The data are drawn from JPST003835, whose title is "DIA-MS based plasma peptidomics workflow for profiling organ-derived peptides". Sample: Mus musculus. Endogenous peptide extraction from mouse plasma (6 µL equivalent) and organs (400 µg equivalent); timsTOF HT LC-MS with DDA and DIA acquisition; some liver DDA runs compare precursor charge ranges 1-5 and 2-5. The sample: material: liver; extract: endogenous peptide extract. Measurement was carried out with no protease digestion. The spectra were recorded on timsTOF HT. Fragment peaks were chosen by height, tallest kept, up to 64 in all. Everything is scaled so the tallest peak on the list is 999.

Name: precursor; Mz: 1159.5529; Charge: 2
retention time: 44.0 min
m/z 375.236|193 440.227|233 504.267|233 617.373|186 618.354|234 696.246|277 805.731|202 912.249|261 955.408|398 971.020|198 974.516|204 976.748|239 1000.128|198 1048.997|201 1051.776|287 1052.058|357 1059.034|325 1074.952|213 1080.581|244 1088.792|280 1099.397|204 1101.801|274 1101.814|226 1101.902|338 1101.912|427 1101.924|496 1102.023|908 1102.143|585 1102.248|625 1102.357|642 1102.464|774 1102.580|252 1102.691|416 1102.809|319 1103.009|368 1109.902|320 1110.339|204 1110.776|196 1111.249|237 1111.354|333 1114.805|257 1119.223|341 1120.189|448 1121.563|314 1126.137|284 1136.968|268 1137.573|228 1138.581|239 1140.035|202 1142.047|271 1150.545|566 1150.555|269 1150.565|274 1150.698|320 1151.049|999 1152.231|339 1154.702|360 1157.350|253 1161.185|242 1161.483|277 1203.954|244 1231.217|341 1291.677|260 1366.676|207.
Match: QPEDQDQINIGNAMFIEKDL
Certainty: 60%
Neutral mass: 2317.091 Da
Assignments: y4 504.267 | y10 1137.573 | b6-NH3 696.246 | parent-H2O++ 1150.545 | parent-NH3++ 1151.049 | y10 13C 1138.581